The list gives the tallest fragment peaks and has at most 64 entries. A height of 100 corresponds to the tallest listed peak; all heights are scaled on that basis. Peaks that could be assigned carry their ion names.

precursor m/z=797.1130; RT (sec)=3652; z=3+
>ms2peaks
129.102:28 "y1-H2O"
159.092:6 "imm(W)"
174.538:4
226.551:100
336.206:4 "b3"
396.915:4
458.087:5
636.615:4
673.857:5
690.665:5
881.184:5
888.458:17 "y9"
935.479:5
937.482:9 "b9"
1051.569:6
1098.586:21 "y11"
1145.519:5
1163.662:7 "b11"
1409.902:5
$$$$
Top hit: VVHGSQSIEILKPLPAVSGSGWK
Probability correct: 0.60
Not ruled out: something unlisted, probability 0.40

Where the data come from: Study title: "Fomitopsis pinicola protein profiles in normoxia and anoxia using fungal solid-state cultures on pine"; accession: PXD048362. Organism: Fomitopsis pinicola. Protein cleavage by trypsin. Data acquired on Orbitrap Exploris 480.